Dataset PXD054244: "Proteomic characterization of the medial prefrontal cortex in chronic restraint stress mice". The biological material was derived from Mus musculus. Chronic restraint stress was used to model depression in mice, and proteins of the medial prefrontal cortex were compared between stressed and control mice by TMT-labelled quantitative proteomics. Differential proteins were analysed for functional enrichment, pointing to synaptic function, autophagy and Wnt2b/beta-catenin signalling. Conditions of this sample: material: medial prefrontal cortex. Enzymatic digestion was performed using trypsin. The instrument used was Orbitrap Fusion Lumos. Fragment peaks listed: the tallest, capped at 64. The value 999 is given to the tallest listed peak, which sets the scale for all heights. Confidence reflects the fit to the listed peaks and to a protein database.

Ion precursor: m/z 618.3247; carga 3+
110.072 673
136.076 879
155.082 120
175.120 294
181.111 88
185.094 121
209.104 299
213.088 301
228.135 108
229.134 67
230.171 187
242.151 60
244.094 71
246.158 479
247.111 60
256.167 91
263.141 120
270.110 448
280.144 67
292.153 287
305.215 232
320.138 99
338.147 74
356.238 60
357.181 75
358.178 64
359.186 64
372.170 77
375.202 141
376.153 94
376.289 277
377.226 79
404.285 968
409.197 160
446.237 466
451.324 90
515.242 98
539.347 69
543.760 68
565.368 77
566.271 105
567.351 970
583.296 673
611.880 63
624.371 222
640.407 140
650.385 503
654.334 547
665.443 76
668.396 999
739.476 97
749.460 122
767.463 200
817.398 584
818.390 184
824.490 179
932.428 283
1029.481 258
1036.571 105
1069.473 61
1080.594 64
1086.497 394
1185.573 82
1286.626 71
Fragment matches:
- 175.120: y1 +R
- 246.158: y2 +A
- 375.202: y3 +E
- 446.237: y4 +A
- 583.296: y5 +H
- 292.153: y5++
- 654.334: y6 +A
- 817.398: y7 +Y
- 409.197: y7++
- 932.428: y8 +D
- 1029.481: y9 +P
- 515.242: y9++
- 1086.497: y10 +G
- 543.760: y10++
- 1185.573: y11 +V
- 1286.626: y12 +T
- 404.285: b1 +[+304.2071]-V
- 567.351: b2 +Y
- 668.396: b3 +T
- 767.463: b4 +V
- 824.490: b5 +G
- 1036.571: b7 +PD
- 229.134: y2-NH3
- 358.178: y3-NH3
- 566.271: y5-NH3
- 1069.473: y10-NH3
- 650.385: b3-H2O
- 749.460: b4-H2O
- 376.289: a1
- 539.347: a2
- 640.407: a3
- 739.476: a4
- 155.082: int. GP
- 181.111: int. AH-CO
- 185.094: int. PD-CO
- 209.104: int. AH
- 213.088: int. PD
- 270.110: int. GPD
- 280.144: int. AHA
- 320.138: int. HAE-H2O
- 338.147: int. HAE
- 372.170: int. YAH
- 376.153: int. PDY
- 110.072: H immonium
- 136.076: Y immonium
- 305.215: cleaved tag
Likeliest peptide: [+304.2071]-VYTVGPDYAHAEAR
Probability correct: 0.99
Other contenders: none
Modifications: a TMTpro tag on the N-terminus
Mass error: +4.5 ppm
Precursor neutral mass: 1851.952 Da
Order taken from the database: none